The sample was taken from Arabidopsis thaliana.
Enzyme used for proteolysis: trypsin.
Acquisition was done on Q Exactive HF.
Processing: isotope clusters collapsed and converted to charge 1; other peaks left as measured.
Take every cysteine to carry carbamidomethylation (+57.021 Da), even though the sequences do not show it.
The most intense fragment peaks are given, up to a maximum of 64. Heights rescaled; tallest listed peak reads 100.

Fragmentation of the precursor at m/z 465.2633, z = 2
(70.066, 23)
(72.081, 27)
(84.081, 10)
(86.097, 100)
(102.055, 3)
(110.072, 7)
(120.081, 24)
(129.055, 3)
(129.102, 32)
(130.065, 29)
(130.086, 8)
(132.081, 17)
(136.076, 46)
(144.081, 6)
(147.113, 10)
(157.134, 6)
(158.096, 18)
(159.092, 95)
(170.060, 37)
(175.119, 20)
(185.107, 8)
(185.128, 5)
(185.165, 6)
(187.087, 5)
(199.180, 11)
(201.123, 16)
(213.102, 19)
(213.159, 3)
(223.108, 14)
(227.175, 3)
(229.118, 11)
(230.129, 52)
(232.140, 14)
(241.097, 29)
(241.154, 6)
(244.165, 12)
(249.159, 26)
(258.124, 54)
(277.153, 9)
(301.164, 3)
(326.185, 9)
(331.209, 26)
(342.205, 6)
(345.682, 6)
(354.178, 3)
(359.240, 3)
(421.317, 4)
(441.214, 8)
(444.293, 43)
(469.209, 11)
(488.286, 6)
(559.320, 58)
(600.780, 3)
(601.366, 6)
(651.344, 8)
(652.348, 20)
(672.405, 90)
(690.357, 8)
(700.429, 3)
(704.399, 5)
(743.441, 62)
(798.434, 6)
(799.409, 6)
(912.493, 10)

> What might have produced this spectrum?
#1 WALDIVGR (confidence 0.99)

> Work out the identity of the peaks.
175.12 -> y1+, 232.14 -> y2+, 331.21 -> y3+, 444.29 -> y4+, 559.32 -> y5+, 672.41 -> y6+, 743.44 -> y7+, 258.12 -> b2+, 230.13 -> a2+, 157.13 -> int AL-CO, 185.13 -> int AL, 185.17 -> int IV-CO, 201.12 -> int LD-CO, 213.16 -> int IV, 229.12 -> int LD, 342.21 -> int LDI, 72.08 -> imm(V), 86.10 -> imm(L/I), 159.09 -> imm(W)